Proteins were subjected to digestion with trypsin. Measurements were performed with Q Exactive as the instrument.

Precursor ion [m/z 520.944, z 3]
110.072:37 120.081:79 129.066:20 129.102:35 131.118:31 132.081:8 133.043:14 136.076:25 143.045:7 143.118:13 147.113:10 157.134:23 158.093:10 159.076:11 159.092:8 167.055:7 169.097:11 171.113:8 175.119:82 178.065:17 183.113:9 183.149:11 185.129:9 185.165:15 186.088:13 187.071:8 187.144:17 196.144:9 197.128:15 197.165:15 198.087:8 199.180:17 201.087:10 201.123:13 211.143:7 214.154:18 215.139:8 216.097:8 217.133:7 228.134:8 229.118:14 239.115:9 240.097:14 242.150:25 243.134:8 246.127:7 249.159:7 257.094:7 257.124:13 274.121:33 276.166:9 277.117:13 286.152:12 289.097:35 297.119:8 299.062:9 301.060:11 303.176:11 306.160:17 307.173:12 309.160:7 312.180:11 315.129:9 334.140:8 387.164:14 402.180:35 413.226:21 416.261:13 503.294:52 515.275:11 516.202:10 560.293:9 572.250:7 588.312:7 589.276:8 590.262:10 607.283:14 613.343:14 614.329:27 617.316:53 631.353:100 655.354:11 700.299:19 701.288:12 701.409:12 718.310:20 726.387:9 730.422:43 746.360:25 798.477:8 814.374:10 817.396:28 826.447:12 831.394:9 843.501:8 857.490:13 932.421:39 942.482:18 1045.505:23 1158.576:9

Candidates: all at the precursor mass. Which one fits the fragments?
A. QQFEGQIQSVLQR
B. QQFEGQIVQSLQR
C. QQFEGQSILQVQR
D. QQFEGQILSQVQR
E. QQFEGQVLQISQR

B, sequence QQFEGQIVQSLQR.

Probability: 0.99
Ion assignments: {"175.119": "y(1)", "303.176": "y(2)", "416.261": "y(3)", "503.294": "y(4)", "631.353": "y(5)", "730.422": "y(6)", "843.501": "y(7)", "257.124": "b(2)", "590.262": "b(5)", "718.310": "b(6)", "831.394": "b(7)", "158.093": "y(1)-NH3", "286.152": "y(2)-NH3", "613.343": "y(5)-H2O", "614.329": "y(5)-NH3", "307.173": "y(5)-H2O++", "239.115": "b(2)-H2O", "240.097": "b(2)-NH3", "387.164": "b(3)-NH3", "516.202": "b(4)-NH3", "572.250": "b(5)-H2O", "700.299": "b(6)-H2O", "701.288": "b(6)-NH3", "814.374": "b(7)-NH3", "515.275": "prec-NH3+++", "297.119": "int EGQ-H2O", "315.129": "int EGQ", "334.140": "int FEG", "120.081": "imm. F"}